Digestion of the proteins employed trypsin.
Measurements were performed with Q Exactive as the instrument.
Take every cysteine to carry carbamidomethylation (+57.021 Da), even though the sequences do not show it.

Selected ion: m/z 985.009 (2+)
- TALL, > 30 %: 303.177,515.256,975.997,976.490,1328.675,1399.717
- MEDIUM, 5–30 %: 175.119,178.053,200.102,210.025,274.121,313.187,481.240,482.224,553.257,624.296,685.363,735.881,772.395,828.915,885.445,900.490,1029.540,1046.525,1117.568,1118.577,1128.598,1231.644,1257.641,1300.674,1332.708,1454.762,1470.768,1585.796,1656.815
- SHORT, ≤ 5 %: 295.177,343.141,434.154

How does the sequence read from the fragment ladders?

The neutral mass is 1968.003 Da for the 2+ precursor at m/z 985.009.

Take water plus a proton (19.018) as the start and read the y series from the C-terminus:
y1 175.119: +156.101 = R
y? 303.177: +128.058 = a gap that could be Q, or A + G
y? 515.256: +212.079 = a gap that could be D + P
y? 685.363: +170.107 = a gap that could be A + V, or G + L/I
y? 772.395: +87.032 = S
y? 900.490: +128.095 = K
y? 1029.540: +129.050 = E
y? 1128.598: +99.058 = V
y? 1257.641: +129.043 = E
y? 1328.675: +71.034 = A
y? 1399.717: +71.042 = A
y? 1470.768: +71.051 = A
y? 1585.796: +115.028 = D
y? 1656.815: +71.019 = A
End of the y ladder to MH+: 312.20 = tentatively R + R

b ladder from the N-terminus, baseline proton = 1.007:
b2 200.102: +199.095 = a gap that could be A + Q
b3 313.187: +113.085 = L/I
b? 1454.762: +1141.575 = residues left unassigned

Partial sequence: [199.095 Da]LADAAAEVEKS[170.107 Da][212.079 Da][128.058 Da]R. Leu and Ile weigh the same, so both are written L.

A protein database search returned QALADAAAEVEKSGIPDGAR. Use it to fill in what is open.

199.095 = QA (calculated 199.096)
170.107 = GI (calculated 170.106)
212.079 = PD (calculated 212.080)
128.058 = GA (calculated 128.059)
Calculated mass 1967.991 Da; observed 1968.003 Da.

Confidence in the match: 0.90
Matched peaks:
175.119  y1+
200.102  b2+
295.177  b3-H2O+
303.177  y3+
313.187  b3+
481.240  b5-H2O+
482.224  b5-NH3+
515.256  y5+
553.257  b6-NH3+
624.296  b7-NH3+
685.363  y7+
735.881  y15++
772.395  y8+
828.915  y17++
885.445  y18++
900.490  y9+
975.997  parent-H2O++
976.490  parent-NH3++
1029.540  y10+
1128.598  y11+
1257.641  y12+
1328.675  y13+
1399.717  y14+
1454.762  b15+
1470.768  y15+
1585.796  y16+
1656.815  y17+